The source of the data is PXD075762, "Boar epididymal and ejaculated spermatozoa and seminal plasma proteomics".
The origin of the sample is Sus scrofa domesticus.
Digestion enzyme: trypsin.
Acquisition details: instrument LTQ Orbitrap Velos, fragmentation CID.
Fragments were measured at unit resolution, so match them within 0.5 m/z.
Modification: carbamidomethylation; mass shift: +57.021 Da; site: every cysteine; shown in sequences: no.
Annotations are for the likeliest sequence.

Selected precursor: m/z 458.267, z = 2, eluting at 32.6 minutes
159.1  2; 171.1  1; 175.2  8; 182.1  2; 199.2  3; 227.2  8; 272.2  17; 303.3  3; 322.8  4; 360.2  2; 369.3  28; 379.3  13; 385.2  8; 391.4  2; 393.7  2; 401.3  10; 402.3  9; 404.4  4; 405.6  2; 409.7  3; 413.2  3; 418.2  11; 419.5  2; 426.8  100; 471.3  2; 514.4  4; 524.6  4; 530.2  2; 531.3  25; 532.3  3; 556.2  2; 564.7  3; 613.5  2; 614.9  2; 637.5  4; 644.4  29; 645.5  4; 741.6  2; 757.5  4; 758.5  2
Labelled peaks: 175.2 y1 +R, 303.3 y2 +Q, 402.3 y3 +V, 531.3 y4 +E, 644.4 y5 +L, 322.8 y5²⁺, 757.5 y6 +I, 379.3 y6²⁺, 159.1 b2 +SA, 272.2 b3 +I, 385.2 b4 +L, 514.4 b5 +E, 613.5 b6 +V, 532.3 y4 iso1, 645.5 y5 iso1, 758.5 y6 iso1
Putative peptide: SAILEVQR
P(correct): 99%
PTMs: none
Elemental formula: C39H70N12O13
Matched intensity: 40%
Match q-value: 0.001
Protein match: Sperm acrosome membrane-associated protein 1 (SPACA1, D5K8A9)
Location: 167-174
Species: Sus scrofa
Cleavage: one end was not made by the enzyme
Residues the ladder does not order: S1-A2